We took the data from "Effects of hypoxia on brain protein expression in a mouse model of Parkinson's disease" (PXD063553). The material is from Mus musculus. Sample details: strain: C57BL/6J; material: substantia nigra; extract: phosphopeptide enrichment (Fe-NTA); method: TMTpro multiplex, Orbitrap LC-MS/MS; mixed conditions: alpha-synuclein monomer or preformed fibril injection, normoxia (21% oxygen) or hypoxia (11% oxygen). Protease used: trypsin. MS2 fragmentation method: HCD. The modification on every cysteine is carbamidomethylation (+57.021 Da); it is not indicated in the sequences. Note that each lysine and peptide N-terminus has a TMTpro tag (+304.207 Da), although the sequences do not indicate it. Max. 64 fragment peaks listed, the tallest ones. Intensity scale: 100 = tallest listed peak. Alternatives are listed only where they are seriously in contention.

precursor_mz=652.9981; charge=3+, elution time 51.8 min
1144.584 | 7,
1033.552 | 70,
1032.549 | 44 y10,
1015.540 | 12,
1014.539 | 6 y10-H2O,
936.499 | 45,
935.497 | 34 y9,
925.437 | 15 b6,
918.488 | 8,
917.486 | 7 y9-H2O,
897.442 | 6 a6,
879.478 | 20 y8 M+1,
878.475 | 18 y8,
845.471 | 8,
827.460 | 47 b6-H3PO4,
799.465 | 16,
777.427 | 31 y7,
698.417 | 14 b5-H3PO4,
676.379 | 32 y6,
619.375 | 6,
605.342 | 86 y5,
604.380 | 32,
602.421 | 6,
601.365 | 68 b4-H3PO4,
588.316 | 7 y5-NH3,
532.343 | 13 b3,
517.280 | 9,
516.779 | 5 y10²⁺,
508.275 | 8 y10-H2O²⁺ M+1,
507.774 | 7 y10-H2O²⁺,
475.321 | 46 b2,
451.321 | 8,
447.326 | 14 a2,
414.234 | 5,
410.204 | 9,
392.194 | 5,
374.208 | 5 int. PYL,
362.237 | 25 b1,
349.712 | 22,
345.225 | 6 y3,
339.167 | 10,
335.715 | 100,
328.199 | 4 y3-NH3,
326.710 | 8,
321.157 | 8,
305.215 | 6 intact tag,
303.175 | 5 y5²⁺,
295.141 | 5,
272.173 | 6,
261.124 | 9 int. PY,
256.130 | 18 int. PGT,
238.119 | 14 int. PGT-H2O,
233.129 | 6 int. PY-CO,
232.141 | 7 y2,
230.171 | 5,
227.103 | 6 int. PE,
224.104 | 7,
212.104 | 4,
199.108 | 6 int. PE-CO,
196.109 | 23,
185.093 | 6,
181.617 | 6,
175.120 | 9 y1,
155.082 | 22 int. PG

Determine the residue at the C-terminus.
R, arginine.

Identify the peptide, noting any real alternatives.
GLGS[+79.9663]PEPGTTAPYLGR (near certain)

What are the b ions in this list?
b1, b2, b3 and b6.

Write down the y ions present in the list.
y1, y2, y3, y5, y6, y7, y8, y9 and y10.